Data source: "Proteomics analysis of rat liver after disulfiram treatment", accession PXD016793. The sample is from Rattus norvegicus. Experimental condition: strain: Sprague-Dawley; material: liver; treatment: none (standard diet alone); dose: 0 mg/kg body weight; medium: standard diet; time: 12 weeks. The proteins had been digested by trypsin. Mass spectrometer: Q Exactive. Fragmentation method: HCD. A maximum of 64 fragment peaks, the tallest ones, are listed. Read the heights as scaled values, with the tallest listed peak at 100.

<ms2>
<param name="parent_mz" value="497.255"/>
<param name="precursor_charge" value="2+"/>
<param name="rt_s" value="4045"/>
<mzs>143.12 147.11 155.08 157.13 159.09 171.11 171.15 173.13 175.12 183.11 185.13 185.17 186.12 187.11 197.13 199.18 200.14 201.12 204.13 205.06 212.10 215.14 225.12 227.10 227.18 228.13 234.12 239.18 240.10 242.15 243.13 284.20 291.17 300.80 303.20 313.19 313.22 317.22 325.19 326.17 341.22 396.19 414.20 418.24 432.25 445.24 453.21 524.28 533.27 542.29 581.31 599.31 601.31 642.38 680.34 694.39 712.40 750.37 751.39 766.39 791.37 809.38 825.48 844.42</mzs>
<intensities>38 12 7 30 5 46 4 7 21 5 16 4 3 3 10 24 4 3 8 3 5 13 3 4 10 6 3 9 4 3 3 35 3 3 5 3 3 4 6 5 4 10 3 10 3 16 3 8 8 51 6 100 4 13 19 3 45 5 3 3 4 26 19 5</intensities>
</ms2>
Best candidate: ALEFDKDR
Assignment confidence: very high
Elemental formula: C43H68N12O15; Calculated mass: 992.4927 Da; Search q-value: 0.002; From protein: Serine beta-lactamase-like protein LACTB, mitochondrial (Lactb, D3ZFJ6); Taxon: Rattus norvegicus; Observed mass: 992.495 Da; Cleavage: one end was not made by the enzyme; Order not fixed by the main ion series: A1-L2, K6-D7
Peak annotations: 157.13 [a2]; 175.12 [y1]; 185.13 [b2]; 396.19 [y6-H2O++]; 418.24 [y3]; 533.27 [y4]; 680.34 [y5]; 791.37 [y6-H2O]; 809.38 [y6]